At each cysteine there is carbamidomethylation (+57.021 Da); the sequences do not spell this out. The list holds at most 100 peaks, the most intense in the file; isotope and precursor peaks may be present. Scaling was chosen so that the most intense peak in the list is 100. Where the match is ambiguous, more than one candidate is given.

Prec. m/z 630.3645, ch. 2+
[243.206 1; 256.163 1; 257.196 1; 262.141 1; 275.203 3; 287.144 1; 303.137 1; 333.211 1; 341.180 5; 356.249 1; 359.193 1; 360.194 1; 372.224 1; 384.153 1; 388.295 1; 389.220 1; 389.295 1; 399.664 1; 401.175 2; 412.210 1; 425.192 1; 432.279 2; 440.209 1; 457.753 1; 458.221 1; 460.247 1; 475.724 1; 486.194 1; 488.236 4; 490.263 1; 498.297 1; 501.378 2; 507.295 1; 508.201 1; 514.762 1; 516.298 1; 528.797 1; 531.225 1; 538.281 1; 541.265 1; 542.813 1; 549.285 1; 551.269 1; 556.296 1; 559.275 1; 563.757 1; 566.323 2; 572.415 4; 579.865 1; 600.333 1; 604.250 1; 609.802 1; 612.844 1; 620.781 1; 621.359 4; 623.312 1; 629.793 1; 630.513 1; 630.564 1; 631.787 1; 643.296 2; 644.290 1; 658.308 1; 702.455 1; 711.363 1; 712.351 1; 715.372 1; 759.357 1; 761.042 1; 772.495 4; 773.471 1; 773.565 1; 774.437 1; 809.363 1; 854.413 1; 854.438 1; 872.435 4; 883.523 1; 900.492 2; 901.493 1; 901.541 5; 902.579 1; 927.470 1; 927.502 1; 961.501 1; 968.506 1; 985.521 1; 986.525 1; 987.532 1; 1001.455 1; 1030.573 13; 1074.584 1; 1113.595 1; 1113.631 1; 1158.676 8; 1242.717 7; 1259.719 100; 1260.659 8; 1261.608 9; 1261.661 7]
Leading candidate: TKEEAEAIIKK
How sure: high
Alternatives: none found
Mods: none; Elemental formula: C55H98N14O19; Error: +0.9 ppm; Share of listed intensity explained: 62%; From protein: Parvulin-like PPIase (BruAb1_1919, Q57AV6); Location: 181-191; Taxon: Brucella abortus
Ions assigned:
y2-H2O: 257.196
y2: 275.203
b3-H2O: 341.180
b3: 359.193
y3: 388.295
b4: 488.236
y4: 501.378
b5-H2O: 541.265
b5: 559.275
y5: 572.415
parent-H2O++: 621.359
b7: 759.357
y7: 772.495
b8-H2O: 854.413
b8: 872.435
y8-H2O: 883.523
y8: 901.541
b9-NH3: 968.506
b9: 985.521
y9: 1030.573
b10: 1113.631
y10: 1158.676
parent: 1259.719

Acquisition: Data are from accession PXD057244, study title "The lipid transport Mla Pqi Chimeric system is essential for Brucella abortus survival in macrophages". Sample organism: Brucella abortus. Sample details: material: cell lysate; extract: Strep-tag affinity pull-down of MpcA (MagStrep XT beads). Enzyme: trypsin. These spectra were measured on timsTOF Pro.